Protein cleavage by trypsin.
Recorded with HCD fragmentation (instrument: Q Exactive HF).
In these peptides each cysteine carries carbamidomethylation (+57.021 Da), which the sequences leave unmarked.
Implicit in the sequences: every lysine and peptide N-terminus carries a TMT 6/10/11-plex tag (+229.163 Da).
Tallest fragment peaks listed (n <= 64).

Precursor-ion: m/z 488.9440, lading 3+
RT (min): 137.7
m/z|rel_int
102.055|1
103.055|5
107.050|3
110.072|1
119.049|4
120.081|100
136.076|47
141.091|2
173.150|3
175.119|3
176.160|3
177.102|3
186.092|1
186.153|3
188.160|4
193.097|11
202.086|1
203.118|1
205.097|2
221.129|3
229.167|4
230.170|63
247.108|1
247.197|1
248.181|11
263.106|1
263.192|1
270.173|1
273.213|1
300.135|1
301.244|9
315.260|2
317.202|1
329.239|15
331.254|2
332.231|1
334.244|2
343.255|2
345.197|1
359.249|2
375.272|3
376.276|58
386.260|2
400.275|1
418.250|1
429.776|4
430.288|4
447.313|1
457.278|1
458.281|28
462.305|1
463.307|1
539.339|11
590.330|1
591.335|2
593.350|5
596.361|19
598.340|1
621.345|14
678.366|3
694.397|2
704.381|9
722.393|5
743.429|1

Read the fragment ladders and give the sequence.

The precursor ion (m/z 488.9440, charge 3+) has a neutral mass of 1463.810 Da.

Stepping through the y ions from the C-terminus, beginning from water plus a proton (19.018):
y1 376.276: +357.258 = K(+229.16)
y2 539.339: +163.063 = Y
y3 596.361: +57.022 = G
y4 743.429: +147.068 = F
MH+ minus the last y ion: 721.39 = a gap that this step does not resolve

b series, N-terminal end first, starting from the mass of a proton (1.007):
b1 329.239: +328.232 = V with the terminal +229.16
b2 458.281: +129.042 = E
b3 621.345: +163.064 = Y
b4 722.393: +101.048 = T

The peptide assignment is VEYTFGYK, for which the calculated mass is 1463.807 Da.

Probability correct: 0.99
Assigned peaks:
376.276,y1 +K
539.339,y2 +Y
270.173,y2++
596.361,y3 +G
743.429,y4 +F
329.239,b1 +V
458.281,b2 +E
621.345,b3 +Y
722.393,b4 +T
359.249,y1-NH3
704.381,b4-H2O
301.244,a1
430.288,a2
593.350,a3
694.397,a4
177.102,int FG-CO
205.097,int FG
102.055,imm. E
120.081,imm. F
136.076,imm. Y
230.170,whole tag